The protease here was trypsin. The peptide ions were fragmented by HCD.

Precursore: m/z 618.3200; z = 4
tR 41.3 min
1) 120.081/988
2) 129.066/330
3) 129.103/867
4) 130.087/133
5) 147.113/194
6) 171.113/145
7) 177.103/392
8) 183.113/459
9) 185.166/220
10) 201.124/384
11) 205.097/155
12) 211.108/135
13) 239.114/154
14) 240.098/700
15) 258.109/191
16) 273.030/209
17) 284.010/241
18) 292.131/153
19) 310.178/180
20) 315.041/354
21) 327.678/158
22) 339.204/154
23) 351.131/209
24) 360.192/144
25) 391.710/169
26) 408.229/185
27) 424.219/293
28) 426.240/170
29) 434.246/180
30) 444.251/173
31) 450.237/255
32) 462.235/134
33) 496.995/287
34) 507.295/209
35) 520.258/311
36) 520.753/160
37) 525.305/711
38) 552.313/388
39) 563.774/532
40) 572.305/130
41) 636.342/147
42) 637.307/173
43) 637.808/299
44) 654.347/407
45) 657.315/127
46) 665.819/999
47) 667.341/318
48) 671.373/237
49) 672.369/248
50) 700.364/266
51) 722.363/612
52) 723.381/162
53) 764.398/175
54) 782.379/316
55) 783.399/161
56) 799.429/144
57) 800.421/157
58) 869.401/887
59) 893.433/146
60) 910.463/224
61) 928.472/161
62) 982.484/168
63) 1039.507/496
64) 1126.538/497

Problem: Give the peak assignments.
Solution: 147.113 (y1 +K) | 310.178 (y2 +Y) | 424.219 (y3 +N) | 552.313 (y4 +K) | 667.341 (y5 +D) | 869.401 (y7 +SD) | 982.484 (y8 +L) | 1039.507 (y9 +G) | 520.258 (y9(2+)) | 1126.538 (y10 +S) | 563.774 (y10(2+)) | 637.307 (y11(2+) +F) | 665.819 (y12(2+) +G) | 722.363 (y13(2+) +I) | 444.251 (b4) | 800.421 (b7 +VEQ) | 928.472 (b8 +Q) | 129.103 (y1-H2O) | 130.087 (y1-NH3) | 211.108 (b2-H2O) | 339.204 (b3-H2O) | 426.240 (b4-H2O) | 525.305 (b5-H2O) | 654.347 (b6-H2O) | 327.678 (b6-H2O(2+)) | 391.710 (b7-H2O(2+)) | 910.463 (b8-H2O) | 201.124 (a2) | 171.113 (internal-IG) | 177.103 (internal-GF-CO) | 205.097 (internal-GF) | 240.098 (internal-EQ-H2O) | 258.109 (internal-EQ) | 292.131 (internal-GFS) | 120.081 (F immonium)

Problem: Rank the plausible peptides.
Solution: EVKSVEQQVIGFSGLSDDKNYK
P(correct): 0.99

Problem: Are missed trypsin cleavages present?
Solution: Missed after K3 and K19; count 2.

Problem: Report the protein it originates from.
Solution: BAG family molecular chaperone regulator 5 (BAG5, Q9UL15), residues 19 to 40.

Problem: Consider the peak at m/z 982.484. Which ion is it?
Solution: m/z 982.484 is assigned as y8, that is, the last 8 residues (LSDDKNYK), charge 1+.

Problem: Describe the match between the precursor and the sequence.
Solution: Compared with the calculated m/z (618.3170), the error amounts to +4.9 ppm.